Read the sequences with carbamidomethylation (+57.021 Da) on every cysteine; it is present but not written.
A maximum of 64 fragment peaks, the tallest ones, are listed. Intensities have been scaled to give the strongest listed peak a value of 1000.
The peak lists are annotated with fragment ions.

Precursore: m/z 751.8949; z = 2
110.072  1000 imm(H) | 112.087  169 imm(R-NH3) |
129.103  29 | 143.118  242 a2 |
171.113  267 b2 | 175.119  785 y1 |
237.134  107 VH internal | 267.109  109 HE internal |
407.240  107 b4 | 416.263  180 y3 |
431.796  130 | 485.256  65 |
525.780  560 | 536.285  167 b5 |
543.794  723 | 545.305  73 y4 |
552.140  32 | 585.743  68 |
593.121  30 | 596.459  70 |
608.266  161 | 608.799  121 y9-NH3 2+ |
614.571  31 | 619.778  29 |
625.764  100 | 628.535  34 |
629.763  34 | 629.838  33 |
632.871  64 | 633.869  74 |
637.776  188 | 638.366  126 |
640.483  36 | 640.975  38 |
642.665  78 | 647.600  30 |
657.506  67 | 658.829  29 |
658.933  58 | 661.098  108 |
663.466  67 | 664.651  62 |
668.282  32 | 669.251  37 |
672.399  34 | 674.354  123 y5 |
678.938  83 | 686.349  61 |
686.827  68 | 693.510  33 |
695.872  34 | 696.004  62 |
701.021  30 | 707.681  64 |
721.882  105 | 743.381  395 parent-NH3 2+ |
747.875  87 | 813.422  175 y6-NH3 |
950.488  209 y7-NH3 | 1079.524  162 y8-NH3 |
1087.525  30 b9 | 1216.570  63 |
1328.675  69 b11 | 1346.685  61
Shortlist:
1. AVVHEHREELQR - 99%
Elemental formula: C63H103N23O20
Bond coverage: 7 of 11
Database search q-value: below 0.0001
Precursor neutral mass: 1501.775 Da

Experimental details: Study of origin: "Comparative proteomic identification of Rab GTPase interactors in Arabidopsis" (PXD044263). The sample is from Arabidopsis thaliana. The sample: strain: Col-0; material: roots; treatment: naphthyl acetic acid; dose: 5 µM; time: 3 days after treatment (17 days growth); medium: 0.3x Murashige and Skoog, 1% sucrose, liquid; extract: anti-GFP co-immunoprecipitation of crosslinked microsomes. Proteolysis: trypsin. Instrument | Q Exactive.